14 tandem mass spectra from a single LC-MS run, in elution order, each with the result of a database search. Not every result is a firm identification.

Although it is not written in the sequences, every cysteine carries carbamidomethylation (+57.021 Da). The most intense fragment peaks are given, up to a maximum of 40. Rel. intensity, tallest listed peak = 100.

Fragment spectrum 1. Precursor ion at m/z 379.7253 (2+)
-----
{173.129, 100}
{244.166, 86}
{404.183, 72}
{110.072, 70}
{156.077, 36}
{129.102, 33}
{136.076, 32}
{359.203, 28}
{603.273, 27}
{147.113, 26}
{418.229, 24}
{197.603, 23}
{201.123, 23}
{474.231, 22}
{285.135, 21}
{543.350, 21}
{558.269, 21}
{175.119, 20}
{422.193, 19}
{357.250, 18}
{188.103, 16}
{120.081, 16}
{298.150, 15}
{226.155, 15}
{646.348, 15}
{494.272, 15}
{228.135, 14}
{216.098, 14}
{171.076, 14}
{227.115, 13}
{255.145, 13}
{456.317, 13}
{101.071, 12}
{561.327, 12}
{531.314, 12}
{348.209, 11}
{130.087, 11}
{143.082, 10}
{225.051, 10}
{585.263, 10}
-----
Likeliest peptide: NTSVLPK
Estimated probability: 95%
Runners-up: none
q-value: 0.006
Order not fixed by the main ion series: N1-T2
Ions assigned: 129.102 y1-H2O+ | 130.087 y1-NH3+ | 147.113 y1+ | 188.103 a2+ | 216.098 b2+ | 226.155 y2-H2O+ | 244.166 y2+ | 357.250 y3+ | 456.317 y4+ | 543.350 y5+

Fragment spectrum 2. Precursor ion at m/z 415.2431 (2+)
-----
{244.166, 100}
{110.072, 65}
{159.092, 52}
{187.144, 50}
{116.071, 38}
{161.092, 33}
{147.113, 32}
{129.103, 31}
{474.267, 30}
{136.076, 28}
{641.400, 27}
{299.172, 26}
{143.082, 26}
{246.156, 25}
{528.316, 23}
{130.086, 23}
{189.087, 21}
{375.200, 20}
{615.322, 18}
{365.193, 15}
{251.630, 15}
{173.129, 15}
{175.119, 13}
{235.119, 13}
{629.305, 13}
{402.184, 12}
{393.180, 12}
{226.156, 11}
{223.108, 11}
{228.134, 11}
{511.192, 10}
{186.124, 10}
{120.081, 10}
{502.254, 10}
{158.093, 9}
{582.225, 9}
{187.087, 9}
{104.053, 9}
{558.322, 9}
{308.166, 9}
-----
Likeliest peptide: STLNAVPK
Estimated probability: 75%
Runners-up: something unlisted (prob. 25%)
Ions assigned: 129.103 y1-H2O+ | 130.086 y1-NH3+ | 147.113 y1+ | 161.092 a2+ | 189.087 b2+ | 226.156 y2-H2O+ | 244.166 y2+ | 299.172 int(LNA) | 528.316 y5+ | 641.400 y6+

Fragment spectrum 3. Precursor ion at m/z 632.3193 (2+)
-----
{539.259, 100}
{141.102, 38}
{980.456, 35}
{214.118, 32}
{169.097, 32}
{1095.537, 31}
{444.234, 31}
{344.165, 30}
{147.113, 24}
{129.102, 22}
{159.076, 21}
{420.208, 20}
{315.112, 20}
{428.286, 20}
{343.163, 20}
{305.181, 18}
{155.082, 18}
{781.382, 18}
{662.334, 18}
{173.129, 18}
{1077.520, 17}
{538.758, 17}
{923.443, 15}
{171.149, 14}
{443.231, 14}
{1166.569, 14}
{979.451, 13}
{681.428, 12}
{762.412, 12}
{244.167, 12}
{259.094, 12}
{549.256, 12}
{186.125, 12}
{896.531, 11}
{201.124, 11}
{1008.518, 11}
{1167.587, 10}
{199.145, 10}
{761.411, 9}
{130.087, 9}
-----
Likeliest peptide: PASGGLFGQSAGSK
Estimated probability: 85%
Runners-up: something unlisted (prob. 15%)
Order not fixed by the main ion series: G4-L6, F7-S13
Ions assigned: 129.102 y1-H2O+ | 130.087 y1-NH3+ | 141.102 a2+ | 147.113 y1+ | 169.097 b2+ | 539.259 y12-H2O++ | 781.382 y8+ | 1008.518 y11+ | 1077.520 y12-H2O+ | 1095.537 y12+ | 1166.569 y13+

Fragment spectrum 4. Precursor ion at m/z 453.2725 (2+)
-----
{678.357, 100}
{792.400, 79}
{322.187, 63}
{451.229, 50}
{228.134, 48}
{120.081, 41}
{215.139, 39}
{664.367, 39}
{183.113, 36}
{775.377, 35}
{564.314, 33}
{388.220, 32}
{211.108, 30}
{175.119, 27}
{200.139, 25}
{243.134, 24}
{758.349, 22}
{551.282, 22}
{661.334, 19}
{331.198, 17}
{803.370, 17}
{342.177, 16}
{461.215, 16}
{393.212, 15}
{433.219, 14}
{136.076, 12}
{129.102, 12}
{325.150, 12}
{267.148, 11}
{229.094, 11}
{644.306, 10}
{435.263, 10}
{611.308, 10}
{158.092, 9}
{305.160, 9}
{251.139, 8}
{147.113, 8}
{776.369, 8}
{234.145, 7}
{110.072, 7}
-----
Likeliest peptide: KVAREFR
Estimated probability: 65%
Runners-up: something unlisted (prob. 35%)
Ions assigned: 120.081 imm. F | 158.092 y1-NH3+ | 175.119 y1+ | 305.160 y2-NH3+ | 322.187 y2+ | 433.219 y3-H2O+ | 451.229 y3+ | 661.334 y5-NH3+ | 678.357 y5+

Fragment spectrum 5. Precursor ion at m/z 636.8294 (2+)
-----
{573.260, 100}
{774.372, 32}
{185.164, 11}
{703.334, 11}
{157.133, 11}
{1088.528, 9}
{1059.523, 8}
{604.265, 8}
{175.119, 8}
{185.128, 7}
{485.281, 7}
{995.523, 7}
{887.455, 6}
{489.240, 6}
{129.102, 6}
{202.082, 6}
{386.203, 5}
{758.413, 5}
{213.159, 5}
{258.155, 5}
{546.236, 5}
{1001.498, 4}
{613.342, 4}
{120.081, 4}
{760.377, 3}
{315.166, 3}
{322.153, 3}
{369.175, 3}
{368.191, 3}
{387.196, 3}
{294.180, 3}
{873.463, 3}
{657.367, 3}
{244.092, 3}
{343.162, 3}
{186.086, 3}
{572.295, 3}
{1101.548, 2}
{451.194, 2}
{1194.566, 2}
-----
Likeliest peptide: no peptide assigned
Several fragments fit a peptide of similar m/z: IVGELM(+15.99)QPGGVR [z=2] - 175.119 y1+ | 213.159 b2+ | 485.281 y5+ | 613.342 y6+ | 760.377 y7+ | 873.463 y8+ | 1059.523 y10+

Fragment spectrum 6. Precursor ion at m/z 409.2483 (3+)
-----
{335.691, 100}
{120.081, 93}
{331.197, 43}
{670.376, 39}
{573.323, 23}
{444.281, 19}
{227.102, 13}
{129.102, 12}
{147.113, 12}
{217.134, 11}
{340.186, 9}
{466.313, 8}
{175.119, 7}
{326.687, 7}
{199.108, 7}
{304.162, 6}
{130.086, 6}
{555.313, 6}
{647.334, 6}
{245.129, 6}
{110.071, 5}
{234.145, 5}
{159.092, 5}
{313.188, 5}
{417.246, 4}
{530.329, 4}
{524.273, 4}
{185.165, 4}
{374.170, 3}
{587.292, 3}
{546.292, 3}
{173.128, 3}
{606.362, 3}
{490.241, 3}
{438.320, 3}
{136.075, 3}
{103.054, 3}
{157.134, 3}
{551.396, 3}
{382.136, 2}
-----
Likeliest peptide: LRPVITELER
Estimated probability: 90%
Runners-up: none
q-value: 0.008
Order not fixed by the main ion series: L1-V4
Ions assigned: 175.119 y1+ | 304.162 y2+ | 417.246 y3+ | 438.320 a4+ | 466.313 b4+ | 546.292 y4+ | 647.334 y5+

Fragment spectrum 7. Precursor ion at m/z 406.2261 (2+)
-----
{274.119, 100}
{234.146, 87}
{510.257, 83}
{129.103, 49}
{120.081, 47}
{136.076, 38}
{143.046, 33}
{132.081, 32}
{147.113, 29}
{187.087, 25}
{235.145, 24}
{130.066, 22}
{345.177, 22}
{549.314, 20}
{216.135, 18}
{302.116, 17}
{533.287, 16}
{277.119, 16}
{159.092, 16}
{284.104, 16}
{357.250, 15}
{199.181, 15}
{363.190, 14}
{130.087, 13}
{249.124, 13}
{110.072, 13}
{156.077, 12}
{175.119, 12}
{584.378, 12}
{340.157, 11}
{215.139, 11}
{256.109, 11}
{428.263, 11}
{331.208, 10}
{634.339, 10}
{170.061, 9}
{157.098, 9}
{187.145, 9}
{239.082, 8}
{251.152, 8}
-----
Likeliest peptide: no reliable match

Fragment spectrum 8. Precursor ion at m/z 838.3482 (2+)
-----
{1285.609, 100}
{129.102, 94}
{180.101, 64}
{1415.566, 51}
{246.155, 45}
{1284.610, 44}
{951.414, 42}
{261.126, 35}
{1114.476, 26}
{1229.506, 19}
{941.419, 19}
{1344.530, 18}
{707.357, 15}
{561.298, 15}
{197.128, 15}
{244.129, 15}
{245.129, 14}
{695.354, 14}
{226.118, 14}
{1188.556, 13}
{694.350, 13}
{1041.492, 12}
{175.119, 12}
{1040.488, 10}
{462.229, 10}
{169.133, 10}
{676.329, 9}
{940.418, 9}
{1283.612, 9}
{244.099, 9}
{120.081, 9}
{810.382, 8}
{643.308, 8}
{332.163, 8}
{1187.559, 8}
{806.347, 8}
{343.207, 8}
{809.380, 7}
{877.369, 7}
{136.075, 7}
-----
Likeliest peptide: unknown

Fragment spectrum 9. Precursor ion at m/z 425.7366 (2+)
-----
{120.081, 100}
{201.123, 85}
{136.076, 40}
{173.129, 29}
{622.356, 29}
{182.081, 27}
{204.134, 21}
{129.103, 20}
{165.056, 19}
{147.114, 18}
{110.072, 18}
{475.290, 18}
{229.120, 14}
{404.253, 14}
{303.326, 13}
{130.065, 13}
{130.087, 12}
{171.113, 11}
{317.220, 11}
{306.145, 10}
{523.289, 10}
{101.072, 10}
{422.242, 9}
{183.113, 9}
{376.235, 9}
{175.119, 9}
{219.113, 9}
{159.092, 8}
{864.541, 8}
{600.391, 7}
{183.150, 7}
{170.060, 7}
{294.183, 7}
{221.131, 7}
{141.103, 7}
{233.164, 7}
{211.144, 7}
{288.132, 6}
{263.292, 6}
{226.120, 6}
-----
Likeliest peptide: DLFASIGK
Estimated probability: 98%
Runners-up: none
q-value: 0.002
Order not fixed by the main ion series: D1-L2
Ions assigned: 120.081 imm. F | 129.103 y1-H2O+ | 130.087 y1-NH3+ | 147.114 y1+ | 171.113 int(IG) | 201.123 a2+ | 204.134 y2+ | 219.113 int(FA) | 229.120 b2+ | 306.145 int(FAS) | 317.220 y3+ | 404.253 y4+ | 475.290 y5+ | 622.356 y6+

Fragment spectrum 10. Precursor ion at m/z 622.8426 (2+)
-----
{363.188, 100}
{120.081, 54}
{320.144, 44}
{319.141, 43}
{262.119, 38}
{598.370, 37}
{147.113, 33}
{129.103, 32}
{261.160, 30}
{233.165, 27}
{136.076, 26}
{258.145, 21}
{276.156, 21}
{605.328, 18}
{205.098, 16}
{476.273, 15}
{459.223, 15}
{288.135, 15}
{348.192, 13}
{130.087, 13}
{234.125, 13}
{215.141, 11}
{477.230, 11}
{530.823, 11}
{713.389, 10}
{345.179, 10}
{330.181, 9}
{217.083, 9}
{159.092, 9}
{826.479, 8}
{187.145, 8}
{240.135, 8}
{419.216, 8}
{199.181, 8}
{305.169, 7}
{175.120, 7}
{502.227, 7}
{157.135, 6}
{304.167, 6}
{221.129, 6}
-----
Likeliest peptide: no peptide assigned

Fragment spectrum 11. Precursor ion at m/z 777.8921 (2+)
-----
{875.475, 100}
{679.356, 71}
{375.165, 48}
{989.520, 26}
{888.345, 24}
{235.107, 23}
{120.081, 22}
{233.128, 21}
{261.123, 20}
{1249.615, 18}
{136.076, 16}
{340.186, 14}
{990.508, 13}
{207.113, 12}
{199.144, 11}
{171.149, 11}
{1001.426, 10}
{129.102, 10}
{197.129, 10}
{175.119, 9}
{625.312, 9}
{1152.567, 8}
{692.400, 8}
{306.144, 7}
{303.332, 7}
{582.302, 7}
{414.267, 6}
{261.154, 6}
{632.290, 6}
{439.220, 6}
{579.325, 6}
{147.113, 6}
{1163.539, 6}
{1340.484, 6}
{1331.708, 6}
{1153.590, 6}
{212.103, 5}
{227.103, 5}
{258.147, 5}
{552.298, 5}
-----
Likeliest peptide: none found

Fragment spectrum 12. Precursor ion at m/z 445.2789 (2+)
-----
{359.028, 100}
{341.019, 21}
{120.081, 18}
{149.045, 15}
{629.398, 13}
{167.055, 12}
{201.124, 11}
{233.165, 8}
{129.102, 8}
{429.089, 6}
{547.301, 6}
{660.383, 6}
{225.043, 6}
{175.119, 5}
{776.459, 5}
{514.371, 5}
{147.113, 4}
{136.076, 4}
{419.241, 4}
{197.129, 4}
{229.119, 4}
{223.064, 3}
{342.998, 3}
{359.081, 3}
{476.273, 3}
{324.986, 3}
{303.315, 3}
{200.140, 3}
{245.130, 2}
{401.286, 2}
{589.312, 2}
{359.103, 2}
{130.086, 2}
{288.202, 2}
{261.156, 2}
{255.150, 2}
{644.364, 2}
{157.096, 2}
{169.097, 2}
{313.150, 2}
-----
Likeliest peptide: LFDILIR
Estimated probability: 95%
Runners-up: none
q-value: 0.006
Order not fixed by the main ion series: none
Ions assigned: 120.081 imm. F | 175.119 y1+ | 233.165 a2+ | 261.156 b2+ | 288.202 y2+ | 401.286 y3+ | 514.371 y4+ | 629.398 y5+ | 776.459 y6+

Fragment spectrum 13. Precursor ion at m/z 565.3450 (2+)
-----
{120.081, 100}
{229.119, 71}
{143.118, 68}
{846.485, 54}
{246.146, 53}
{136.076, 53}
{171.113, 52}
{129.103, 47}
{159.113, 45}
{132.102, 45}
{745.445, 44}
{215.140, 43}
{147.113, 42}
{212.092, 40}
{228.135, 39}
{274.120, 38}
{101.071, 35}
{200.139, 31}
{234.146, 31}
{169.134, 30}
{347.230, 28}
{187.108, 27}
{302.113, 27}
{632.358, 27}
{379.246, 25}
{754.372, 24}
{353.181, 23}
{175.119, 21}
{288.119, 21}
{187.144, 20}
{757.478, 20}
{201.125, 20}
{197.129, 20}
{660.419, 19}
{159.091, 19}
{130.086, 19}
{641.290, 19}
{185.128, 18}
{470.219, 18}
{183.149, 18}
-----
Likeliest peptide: not identified

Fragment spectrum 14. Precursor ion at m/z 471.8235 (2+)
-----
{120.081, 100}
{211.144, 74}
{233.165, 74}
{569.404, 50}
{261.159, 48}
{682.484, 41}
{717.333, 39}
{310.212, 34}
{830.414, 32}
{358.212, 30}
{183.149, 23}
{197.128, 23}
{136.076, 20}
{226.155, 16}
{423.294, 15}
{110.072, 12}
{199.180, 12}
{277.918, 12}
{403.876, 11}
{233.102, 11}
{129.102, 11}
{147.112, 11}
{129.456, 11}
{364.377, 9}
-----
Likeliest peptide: unassigned

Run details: Proteins were subjected to digestion with trypsin. The method of fragmentation was HCD.